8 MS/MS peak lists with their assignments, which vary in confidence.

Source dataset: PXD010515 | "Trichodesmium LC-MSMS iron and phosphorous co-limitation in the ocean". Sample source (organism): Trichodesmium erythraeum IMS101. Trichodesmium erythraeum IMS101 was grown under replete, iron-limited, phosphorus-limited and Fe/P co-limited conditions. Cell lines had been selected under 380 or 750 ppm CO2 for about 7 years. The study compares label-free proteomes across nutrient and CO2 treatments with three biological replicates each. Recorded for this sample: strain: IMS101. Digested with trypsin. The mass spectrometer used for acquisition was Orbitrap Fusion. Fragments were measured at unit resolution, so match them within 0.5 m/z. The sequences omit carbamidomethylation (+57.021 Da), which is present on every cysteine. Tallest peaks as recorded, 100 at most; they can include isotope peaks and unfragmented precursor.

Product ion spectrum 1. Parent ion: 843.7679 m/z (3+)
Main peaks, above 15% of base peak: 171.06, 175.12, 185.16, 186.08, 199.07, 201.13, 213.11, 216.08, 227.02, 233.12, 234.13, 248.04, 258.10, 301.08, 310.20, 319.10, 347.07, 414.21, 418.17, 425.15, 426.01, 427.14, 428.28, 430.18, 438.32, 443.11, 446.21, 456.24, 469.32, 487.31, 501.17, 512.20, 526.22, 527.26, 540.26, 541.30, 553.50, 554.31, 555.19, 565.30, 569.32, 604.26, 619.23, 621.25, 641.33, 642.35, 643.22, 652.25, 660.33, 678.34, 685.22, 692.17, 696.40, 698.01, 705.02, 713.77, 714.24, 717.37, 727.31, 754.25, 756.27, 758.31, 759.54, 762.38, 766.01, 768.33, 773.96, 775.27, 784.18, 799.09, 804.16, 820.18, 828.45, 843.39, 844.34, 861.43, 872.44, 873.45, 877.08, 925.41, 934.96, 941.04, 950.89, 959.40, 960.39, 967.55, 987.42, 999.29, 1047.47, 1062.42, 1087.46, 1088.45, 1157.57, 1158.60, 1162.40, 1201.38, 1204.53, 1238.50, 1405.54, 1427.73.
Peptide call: VLCSAVANAENN[Deamidated]KGIDPDTLVISK
Confidence: tentative, 40%
Lower-ranked matches: VLCSAVANAEN[Deamidated]NKGIDPDTLVISK [doubtful, 25%]; VLCSAVAN[Deamidated]AENNKGIDPDTLVISK [doubtful, 20%]
Too few site-determining ions to place the modification firmly.
Measured neutral mass: 2528.282 Da
Explained peaks, assuming the first: y3 347.07, y4 446.21, y6 660.33, y7 775.27, y8 872.44, y9 987.42, y11 1157.57, b2 213.11, y4-H2O 428.28, a2 185.16, y14²⁺ or y7-NH3 758.31

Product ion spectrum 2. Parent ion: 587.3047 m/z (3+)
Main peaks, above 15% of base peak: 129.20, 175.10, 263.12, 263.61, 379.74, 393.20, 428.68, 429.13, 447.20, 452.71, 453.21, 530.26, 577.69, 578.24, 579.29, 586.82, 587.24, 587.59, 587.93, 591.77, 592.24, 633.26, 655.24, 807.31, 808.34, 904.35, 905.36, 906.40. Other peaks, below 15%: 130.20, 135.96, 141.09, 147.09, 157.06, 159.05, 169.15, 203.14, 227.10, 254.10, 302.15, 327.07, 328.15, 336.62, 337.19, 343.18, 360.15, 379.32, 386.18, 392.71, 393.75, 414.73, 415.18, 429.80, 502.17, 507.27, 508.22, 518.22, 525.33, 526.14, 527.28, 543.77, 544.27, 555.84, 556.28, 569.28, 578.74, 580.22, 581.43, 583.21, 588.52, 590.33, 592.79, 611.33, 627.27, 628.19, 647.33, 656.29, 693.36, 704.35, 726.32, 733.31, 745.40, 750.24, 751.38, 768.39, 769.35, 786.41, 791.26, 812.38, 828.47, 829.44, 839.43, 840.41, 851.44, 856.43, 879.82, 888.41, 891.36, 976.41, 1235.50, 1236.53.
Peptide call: RRPDFIAPGGN[Deamidated]AFGQR
Confidence: confident, 99%
Calculated monoisotopic mass: 1758.8914 Da | Mass error: +0.5 ppm | Measured neutral mass: 1758.892 Da
Explained peaks: y1 175.10, y3 360.15, y4 507.27, y5 578.24, y6 693.36, y7 750.24, y8 807.31, y9 904.35, y9²⁺ 453.21, y12 1235.50, b4 525.33, b4²⁺ 263.12, b5²⁺ 336.62, b7 856.43, b7²⁺ 428.68, b11²⁺ 591.77, b12²⁺ 627.27, y7-NH3 733.31, b4-NH3 508.22, b5-NH3 655.24, b6-NH3 768.39, b7-NH3 839.43, y1-H2O or b2²⁺ 157.06, b3-NH3 or b6²⁺ 393.20, y7 13C 751.38, y12 13C 1236.53

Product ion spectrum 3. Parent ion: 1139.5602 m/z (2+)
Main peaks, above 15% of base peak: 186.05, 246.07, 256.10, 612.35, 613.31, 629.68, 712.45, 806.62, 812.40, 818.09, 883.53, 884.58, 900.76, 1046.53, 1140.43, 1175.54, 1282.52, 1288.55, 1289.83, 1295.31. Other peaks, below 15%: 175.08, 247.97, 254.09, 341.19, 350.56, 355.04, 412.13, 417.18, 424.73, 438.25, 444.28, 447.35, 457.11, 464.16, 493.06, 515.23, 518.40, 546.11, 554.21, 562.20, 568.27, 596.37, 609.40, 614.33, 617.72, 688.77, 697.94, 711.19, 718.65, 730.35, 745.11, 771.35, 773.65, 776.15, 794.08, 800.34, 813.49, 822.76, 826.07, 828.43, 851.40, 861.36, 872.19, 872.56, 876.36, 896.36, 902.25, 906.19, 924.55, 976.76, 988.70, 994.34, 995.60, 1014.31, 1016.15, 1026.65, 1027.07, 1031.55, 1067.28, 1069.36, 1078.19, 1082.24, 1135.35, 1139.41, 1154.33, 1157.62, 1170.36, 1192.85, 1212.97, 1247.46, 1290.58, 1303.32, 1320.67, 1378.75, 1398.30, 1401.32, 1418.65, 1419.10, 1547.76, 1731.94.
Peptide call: SCVSINAEENQYATVPQIVR
Confidence: confident, 99%
Calculated monoisotopic mass: 2277.1059 Da | Mass error: -0.0 ppm | Measured neutral mass: 2277.106 Da | Specificity: one end was not made by the enzyme
Explained peaks: y1 175.08, y4 515.23, y5 612.35, y6 711.19, y7 812.40, y8 883.53, y9 1046.53, y11 1288.55, y15 1731.94, y18²⁺ 1016.15, b2 247.97, b8 861.36, y2-H2O 256.10, y10-NH3 1157.62, y5 13C 613.31, y7 13C 813.49

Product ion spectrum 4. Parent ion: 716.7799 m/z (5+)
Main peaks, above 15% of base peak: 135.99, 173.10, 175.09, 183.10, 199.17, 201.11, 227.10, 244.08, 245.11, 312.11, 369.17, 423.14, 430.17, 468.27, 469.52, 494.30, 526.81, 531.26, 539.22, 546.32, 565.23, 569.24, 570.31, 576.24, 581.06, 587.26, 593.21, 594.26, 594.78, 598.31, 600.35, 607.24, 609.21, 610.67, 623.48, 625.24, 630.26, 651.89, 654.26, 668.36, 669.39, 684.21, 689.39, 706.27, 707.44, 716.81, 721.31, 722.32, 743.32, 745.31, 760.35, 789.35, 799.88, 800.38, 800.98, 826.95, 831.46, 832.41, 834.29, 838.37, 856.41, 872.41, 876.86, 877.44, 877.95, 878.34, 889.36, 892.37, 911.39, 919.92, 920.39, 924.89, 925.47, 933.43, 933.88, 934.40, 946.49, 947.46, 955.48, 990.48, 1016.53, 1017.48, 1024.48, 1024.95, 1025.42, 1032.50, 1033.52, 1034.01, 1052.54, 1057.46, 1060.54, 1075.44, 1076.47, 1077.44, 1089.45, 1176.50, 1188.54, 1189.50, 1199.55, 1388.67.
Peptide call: IIIGNHAN[Deamidated]VQDGAVLHGDPGLVTVLEDYVTVGHR
Confidence: tentative, 40%
Lower-ranked matches: IIIGNHANVQDGAVLHGDPGLVTVLEDYVTVGHR at M+1 [doubtful, 25%]; IIIGN[Deamidated]HANVQDGAVLHGDPGLVTVLEDYVTVGHR [doubtful, 20%]
The extra dalton could be deamidation or an isotope peak.
Measured neutral mass: 3578.863 Da
Explained peaks, assuming the first: y1 175.09, y2 312.11, y3 369.17, y4 468.27, y5 569.24, y6 668.36, y7 831.46, y8 946.49, y9 1075.44, y10 1188.54, y10²⁺ 594.78, y12 1388.67, y14²⁺ 800.98, y19²⁺ 1032.50, b2 227.10, b9 933.43, b10²⁺ 531.26, b11 1176.50, b17²⁺ 856.41, b20²⁺ 990.48, y9-H2O 1057.46, b5-NH3 494.30, a2 199.17, immonium Y 135.99, y5 13C 570.31, y6 13C 669.39, y7 13C 832.41, y8 13C 947.46, y9 13C 1076.47, y10 13C 1189.50

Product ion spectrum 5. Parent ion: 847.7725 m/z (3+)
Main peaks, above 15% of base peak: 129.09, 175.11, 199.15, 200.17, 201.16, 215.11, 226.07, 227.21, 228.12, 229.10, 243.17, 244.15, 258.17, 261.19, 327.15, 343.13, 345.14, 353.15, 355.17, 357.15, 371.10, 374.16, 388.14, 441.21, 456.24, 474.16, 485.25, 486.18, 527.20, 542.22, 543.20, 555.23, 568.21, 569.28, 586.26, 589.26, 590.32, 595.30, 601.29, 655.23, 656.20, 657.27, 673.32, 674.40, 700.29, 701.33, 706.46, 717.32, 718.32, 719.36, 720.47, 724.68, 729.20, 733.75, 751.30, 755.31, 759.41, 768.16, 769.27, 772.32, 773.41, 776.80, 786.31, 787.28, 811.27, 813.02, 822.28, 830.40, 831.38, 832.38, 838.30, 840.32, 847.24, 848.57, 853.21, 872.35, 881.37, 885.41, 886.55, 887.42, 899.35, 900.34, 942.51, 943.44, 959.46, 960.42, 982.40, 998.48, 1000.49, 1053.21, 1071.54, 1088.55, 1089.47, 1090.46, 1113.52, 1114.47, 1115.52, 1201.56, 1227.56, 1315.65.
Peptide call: IIN[Deamidated]GNTDGLVDINLEQLENTINK
Confidence: leaning, 80%
Lower-ranked matches: IINGN[Deamidated]TDGLVDINLEQLENTINK [doubtful, 15%]
Too few site-determining ions to place the modification firmly.
Measured neutral mass: 2540.296 Da
Explained peaks, assuming the first: y2 261.19, y3 374.16, y5 589.26, y6 718.32, y7 831.38, y8 959.46, y9 1088.55, y10 1201.56, y11 1315.65, y13²⁺ 772.32, y14²⁺ 822.28, b2 227.21, b7 729.20, b8 786.31, b9 899.35, b10 998.48, b11 1113.52, y1-H2O 129.09, y3-NH3 357.15, y6-H2O 700.29, y14-H2O²⁺ 813.02, b9-H2O 881.37, a2 199.15, a5 485.25, a6 586.26, y5 13C 590.32, b8 13C 787.28, y7 13C 832.38, b9 13C 900.34

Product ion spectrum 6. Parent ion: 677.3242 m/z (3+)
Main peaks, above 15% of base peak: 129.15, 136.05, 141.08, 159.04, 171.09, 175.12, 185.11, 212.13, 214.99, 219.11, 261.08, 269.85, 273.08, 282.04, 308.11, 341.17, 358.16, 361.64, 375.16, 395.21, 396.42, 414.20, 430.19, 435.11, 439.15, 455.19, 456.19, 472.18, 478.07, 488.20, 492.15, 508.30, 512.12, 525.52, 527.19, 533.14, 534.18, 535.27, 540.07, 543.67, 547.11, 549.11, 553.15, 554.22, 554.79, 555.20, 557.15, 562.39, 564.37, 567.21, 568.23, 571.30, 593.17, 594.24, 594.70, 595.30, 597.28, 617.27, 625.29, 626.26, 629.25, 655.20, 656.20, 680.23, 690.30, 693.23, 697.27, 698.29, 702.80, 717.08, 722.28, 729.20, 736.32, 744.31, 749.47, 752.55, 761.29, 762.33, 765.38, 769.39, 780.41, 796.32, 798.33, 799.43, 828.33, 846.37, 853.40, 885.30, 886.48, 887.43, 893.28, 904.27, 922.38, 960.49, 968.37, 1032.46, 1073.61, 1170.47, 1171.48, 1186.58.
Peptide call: LGHMWPYIN[Deamidated]GVAM[Oxidation]ANPNK
Confidence: confident, 98%
Calculated monoisotopic mass: 2028.9550 Da | Mass error: -2.1 ppm | Measured neutral mass: 2028.951 Da
Explained peaks: y2 261.08, y3 358.16, y4 472.18, y6 690.30, y7 761.29, y10 1032.46, y12²⁺ 655.20, y14²⁺ 796.32, b2 171.09, b3 308.11, b4 439.15, b5 625.29, b6 722.28, b6²⁺ 361.64, b9²⁺ 557.15, b10 1170.47, y3-NH3 341.17, y4-NH3 455.19, a5 597.28, b13²⁺ or y7-NH3 744.31, b7 or b16²⁺ 885.30, immonium Y 136.05, immonium W 159.04, y7 13C 762.33, b10 13C 1171.48

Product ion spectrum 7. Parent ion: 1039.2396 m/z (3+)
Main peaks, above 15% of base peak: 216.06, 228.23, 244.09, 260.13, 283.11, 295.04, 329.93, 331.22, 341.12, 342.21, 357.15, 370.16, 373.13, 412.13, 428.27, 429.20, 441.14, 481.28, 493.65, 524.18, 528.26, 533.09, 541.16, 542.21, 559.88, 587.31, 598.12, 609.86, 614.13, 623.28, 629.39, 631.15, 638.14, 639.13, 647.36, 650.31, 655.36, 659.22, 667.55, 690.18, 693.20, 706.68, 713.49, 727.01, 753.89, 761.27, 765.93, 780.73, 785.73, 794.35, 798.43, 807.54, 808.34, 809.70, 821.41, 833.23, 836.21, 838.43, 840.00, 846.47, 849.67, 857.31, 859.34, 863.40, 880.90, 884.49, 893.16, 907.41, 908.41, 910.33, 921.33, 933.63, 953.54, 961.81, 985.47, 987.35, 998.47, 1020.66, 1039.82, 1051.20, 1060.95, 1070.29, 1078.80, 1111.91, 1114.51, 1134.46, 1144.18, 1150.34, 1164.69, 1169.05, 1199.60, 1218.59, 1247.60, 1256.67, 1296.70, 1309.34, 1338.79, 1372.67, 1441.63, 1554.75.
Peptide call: SAGNVILVIDEVHTLIGAGAAEGAIDAANILK
Confidence: confident, 99%
Calculated monoisotopic mass: 3114.6925 Da | Mass error: +1.4 ppm | Measured neutral mass: 3114.697 Da
Explained peaks: y2 260.13, y3 373.13, y4²⁺ 244.09, y6 629.39, y10 985.47, y11 1114.51, y13 1256.67, y16 1441.63, y17 1554.75, y20²⁺ 953.54, y25³⁺ 821.41, b3 216.06, b4 329.93, b6 542.21, b7 655.36, b16²⁺ 838.43, b29²⁺ 1372.67, b5-NH3 412.13, b6-H2O 524.18, b18-H2O²⁺ 893.16, b5 or y8²⁺ 429.20, y8 or b17-H2O²⁺ 857.31

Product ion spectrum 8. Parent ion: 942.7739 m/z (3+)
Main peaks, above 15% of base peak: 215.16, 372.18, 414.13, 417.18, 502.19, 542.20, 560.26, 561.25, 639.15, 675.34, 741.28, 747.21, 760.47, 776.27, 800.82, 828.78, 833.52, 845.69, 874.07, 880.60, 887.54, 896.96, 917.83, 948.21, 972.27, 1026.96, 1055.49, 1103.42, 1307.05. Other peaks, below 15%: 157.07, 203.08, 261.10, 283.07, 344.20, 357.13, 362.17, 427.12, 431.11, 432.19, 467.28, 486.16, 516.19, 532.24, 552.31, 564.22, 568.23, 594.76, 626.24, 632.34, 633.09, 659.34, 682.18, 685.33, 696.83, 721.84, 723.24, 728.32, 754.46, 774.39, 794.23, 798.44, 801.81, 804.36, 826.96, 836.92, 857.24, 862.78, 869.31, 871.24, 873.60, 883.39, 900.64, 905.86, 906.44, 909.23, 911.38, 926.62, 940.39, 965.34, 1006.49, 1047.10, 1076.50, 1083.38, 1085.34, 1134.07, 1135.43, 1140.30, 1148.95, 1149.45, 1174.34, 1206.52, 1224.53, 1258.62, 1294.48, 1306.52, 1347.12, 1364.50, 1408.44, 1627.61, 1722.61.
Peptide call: VDSDLDDTLIDKENQSEIVDPTTNK with a sodium ion in place of a proton (+21.982 Da) (unlocalised)
Confidence: fairly confident, 90%
Measured neutral mass: 2825.300 Da
Explained peaks: y2 261.10, y3 362.17, y5 560.26, y6 675.34, y7 774.39, y8 887.54, y10 1103.42, y10²⁺ 552.31, b2 215.16, b4 417.18, b11 1224.53, b13²⁺ 741.28, b14²⁺ 798.44, b16²⁺ 905.86, b18²⁺ 1026.96, b19²⁺ 1076.50, b20²⁺ 1134.07, y3-H2O 344.20, b11-H2O 1206.52, b16-H2O²⁺ 896.96, y5 13C 561.25